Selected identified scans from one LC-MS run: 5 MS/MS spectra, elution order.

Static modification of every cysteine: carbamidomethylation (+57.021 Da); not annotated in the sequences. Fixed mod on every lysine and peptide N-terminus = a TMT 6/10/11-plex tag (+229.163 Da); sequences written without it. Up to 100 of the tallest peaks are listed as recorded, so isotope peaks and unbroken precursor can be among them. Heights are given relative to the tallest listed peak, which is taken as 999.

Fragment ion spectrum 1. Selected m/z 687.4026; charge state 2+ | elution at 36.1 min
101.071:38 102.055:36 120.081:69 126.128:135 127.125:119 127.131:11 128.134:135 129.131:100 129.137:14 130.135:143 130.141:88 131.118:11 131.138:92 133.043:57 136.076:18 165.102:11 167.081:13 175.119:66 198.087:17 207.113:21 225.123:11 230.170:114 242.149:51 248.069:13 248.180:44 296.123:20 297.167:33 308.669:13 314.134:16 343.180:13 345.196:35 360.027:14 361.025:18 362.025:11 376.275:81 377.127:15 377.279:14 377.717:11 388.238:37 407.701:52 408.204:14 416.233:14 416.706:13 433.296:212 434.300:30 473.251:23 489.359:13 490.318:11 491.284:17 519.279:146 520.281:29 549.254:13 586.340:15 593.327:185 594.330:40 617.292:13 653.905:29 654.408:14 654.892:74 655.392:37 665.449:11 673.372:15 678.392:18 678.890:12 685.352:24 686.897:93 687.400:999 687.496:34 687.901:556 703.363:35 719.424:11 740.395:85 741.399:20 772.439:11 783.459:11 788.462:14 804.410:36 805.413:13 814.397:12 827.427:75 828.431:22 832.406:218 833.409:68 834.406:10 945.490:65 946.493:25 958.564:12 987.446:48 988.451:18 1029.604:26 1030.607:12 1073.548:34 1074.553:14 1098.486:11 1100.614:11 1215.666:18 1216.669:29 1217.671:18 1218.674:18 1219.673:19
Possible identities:
1) DAGISVSQLVR (fairly confident, 90%)
Molecular formula: C56[13C]4H105N16[15N]O19 | Backbone bonds with an ion: 8 of 10 | From protein: Uncharacterized protein (DQK91_01035, A0A6P1ZKR6)
Labelled peaks: y1 175.119, y7 788.462, y9 958.564, y10 1029.604, b1 345.196, b2 416.233, b3 473.251, b4 586.340, b5 673.372, b6 772.439, b9 1100.614, a2 388.238, prec-H2O^2 678.392, prec^2 687.400, imm Q 101.071, tag ion 230.170, reporter ion 126.128, reporter ion 127.125, reporter ion 127.131, reporter ion 128.134, reporter ion 129.131, reporter ion 129.137, reporter ion 130.135, reporter ion 130.141, reporter ion 131.138, prec-H2O^2 13C 678.890, prec^2 13C 687.901, y10 13C 1030.607
Probably mixed in: GTMPSELQCSFCGK, 3+, precursor 687.34. Ions: y1 376.275, y2 433.296, b3 519.279, y3 593.327, b5 703.363, y4 740.395, y5 827.427, b6 832.406, b7 945.490, b8 1073.548

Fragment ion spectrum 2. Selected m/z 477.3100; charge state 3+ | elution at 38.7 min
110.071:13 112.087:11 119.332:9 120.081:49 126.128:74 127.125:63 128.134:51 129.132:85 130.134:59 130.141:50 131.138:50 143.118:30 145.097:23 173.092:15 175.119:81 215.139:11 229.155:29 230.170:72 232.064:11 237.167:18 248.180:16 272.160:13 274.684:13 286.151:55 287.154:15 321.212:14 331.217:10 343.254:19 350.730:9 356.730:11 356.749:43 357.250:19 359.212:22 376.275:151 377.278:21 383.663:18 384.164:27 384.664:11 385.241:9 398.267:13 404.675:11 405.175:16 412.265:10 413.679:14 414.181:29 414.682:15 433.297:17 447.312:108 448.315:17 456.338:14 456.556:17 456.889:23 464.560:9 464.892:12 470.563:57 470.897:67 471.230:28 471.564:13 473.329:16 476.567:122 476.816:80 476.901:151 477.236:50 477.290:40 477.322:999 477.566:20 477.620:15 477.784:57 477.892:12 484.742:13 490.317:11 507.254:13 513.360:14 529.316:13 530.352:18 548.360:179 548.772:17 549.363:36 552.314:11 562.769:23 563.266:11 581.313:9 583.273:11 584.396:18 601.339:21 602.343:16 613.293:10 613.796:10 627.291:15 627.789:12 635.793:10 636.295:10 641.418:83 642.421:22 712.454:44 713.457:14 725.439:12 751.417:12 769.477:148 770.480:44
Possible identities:
1) ILGAGAGITAK (confident, 99%)
Molecular formula: C59[13C]8H118N14[15N]2O17 | Backbone bonds with an ion: 10 of 10 | From protein: Aldehyde ferredoxin oxidoreductase (DQK91_14670, A0A6P1ZDK1)
Labelled peaks: y1 376.275, y2 447.312, y3 548.360, y3^2 274.684, b1 343.254, b2 456.338, b3 513.360, b4 584.396, b5 641.418, b6 712.454, b7 769.477, y3-H2O 530.352, y5-H2O^2 350.730, int. GIT 272.160, tag ion 230.170, reporter ion 126.128, reporter ion 127.125, reporter ion 128.134, reporter ion 129.132, reporter ion 130.134, reporter ion 130.141, reporter ion 131.138, y1 13C 377.278, y2 13C 448.315, y3 13C 549.363, b5 13C 642.421, b6 13C 713.457, b7 13C 770.480

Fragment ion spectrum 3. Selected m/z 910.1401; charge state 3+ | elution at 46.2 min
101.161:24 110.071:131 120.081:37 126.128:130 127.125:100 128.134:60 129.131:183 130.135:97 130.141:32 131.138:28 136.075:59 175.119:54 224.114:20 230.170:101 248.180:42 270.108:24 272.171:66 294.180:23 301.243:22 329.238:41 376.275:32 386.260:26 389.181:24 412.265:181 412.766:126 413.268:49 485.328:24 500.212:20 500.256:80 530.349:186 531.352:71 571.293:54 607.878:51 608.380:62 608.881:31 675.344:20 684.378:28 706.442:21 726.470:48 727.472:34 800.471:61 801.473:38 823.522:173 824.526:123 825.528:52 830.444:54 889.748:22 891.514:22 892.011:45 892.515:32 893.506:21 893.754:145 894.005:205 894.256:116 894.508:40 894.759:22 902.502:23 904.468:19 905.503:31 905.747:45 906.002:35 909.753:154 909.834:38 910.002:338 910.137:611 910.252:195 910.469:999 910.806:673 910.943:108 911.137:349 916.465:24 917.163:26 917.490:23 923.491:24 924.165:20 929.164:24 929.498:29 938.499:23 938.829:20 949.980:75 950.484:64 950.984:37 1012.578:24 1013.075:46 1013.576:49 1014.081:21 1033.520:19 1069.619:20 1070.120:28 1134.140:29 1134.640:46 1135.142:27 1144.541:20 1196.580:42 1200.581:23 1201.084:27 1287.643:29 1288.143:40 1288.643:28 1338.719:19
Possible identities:
1) VLSEGDYAERFPGVYMTPAQIR (fairly confident, 90%)
Molecular formula: C120[13C]4H191N30[15N]O36S | Backbone bonds with an ion: 4 of 21 | From protein: sulfate adenylyltransferase (sat, A0A6P1ZKR7)
Labelled peaks: y1 175.119, y16^2 949.980, y21^2 1200.581, b1 329.238, b6 830.444, b10^2 675.344, a1 301.243, prec^3 910.137, imm F 120.081, imm Y 136.075, tag ion 230.170, reporter ion 126.128, reporter ion 127.125, reporter ion 128.134, reporter ion 129.131, reporter ion 130.135, reporter ion 130.141, reporter ion 131.138, prec^3 13C 910.469, prec^3 13C2 910.806, prec^3 13C3 911.137, y16^2 13C 950.484, y16^2 13C2 950.984, y21^2 13C 1201.084
Probably mixed in: GVVLSDGKPVANADLEIEFM(+15.99)NHPPVPGK, 4+, precursor 909.26. Ions: y1 376.275, b2 386.260, b3 485.328, y3 530.349, y5 726.470, b6 800.471, y6 823.522

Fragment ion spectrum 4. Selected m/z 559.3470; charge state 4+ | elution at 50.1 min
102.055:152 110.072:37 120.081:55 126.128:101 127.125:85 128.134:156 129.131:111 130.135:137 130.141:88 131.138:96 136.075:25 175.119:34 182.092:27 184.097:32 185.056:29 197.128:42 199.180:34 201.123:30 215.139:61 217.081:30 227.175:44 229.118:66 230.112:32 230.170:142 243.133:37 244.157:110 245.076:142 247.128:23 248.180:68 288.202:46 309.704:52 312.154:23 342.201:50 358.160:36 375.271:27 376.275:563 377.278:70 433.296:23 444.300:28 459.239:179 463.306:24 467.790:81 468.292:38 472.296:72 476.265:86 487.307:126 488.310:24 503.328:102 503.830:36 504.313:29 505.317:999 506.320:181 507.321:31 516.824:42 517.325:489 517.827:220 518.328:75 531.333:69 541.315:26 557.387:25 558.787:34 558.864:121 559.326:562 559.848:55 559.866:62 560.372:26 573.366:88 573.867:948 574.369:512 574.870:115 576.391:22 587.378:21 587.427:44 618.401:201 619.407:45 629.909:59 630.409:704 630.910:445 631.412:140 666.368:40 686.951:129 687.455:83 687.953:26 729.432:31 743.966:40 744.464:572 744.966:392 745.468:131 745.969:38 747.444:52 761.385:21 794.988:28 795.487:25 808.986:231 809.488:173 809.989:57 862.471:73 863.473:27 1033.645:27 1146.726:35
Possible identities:
1) KPYSVILLDEIEK (confident, 99%)
Molecular formula: C96[13C]12H179N18[15N]3O28 | Backbone bonds with an ion: 10 of 12 | From protein: Chaperone protein ClpB (clpB, A0ABX6NDD3)
Labelled peaks: y1 376.275, y2 505.317, y3 618.401, y3^2 309.704, y4 747.444, y5 862.471, b1 587.427, b4^2 467.790, b5 1033.645, b5^2 517.325, b6 1146.726, b6^2 573.867, b7^2 630.409, b8^2 686.951, b9^2 744.464, b10^2 808.986, y2-H2O 487.307, y2-H2O^2 244.157, y4-H2O 729.432, int. IL-CO 199.180, int. LD-CO 201.123, int. EI-CO 215.139, int. DE-CO 217.081, int. IL 227.175, int. LD 229.118, int. EI 243.133, int. DE 245.076, int. LLD 342.201, int. LDE 358.160, imm E 102.055, imm Y 136.075, tag ion 230.170, reporter ion 126.128, reporter ion 127.125, reporter ion 128.134, reporter ion 129.131, reporter ion 130.135, reporter ion 130.141, reporter ion 131.138, y1 13C 377.278, b4^2 13C 468.292, y2-H2O 13C 488.310, y2 13C 506.320, y2 13C2 507.321, b5^2 13C 517.827, b5^2 13C2 518.328, b6^2 13C 574.369, b6^2 13C2 574.870, y3 13C 619.407, b7^2 13C 630.910, b7^2 13C2 631.412, b8^2 13C 687.455, b8^2 13C2 687.953, b9^2 13C 744.966, b9^2 13C2 745.468, b9^2 13C3 745.969, b10^2 13C 809.488, b10^2 13C2 809.989, y5 13C 863.473

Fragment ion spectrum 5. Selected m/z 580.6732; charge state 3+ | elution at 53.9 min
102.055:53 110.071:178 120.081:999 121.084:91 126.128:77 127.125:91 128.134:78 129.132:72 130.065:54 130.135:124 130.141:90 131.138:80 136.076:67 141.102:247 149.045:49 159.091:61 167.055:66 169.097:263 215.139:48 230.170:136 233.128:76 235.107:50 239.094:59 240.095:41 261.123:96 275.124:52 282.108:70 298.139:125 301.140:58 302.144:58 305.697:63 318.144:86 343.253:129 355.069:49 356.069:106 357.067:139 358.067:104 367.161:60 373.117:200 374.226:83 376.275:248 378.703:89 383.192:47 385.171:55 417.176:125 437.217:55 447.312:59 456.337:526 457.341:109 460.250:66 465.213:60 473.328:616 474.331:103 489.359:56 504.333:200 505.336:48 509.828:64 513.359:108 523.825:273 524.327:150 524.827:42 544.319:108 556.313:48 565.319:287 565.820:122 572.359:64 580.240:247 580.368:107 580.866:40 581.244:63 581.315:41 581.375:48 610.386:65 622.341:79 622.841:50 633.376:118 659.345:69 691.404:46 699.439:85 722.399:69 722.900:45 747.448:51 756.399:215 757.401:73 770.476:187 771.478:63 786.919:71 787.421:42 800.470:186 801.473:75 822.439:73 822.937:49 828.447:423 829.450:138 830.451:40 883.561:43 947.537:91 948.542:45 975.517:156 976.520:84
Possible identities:
1) LAVWALTPDGAALGR (fairly confident, 90%)
Molecular formula: C77[13C]4H131N20[15N]O21 | Backbone bonds with an ion: 8 of 14
Labelled peaks: y6 544.319, y7 659.345, y8 756.399, y8^2 378.703, b1 343.253, b3 513.359, b4 699.439, b5 770.476, b6 883.561, imm W 159.091, tag ion 230.170, reporter ion 126.128, reporter ion 127.125, reporter ion 128.134, reporter ion 129.132, reporter ion 130.135, reporter ion 130.141, reporter ion 131.138, y8 13C 757.401, b5 13C 771.478
Probably mixed in: LIPCDFLAPAESLNPLGDHHPK, 5+, precursor 580.72. Ions: y1 376.275, b2 456.337, y2 473.328, y3 610.386, y4 747.448, b5 828.447, b6 975.517

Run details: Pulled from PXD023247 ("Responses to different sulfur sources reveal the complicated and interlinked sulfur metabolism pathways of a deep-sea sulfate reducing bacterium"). The sample material stems from Oceanidesulfovibrio marinus. Sample details: run type: fraction series; strain: CS1; material: cells. Cleavage enzyme: trypsin. MS/MS on Q Exactive Plus, fragmentation by HCD.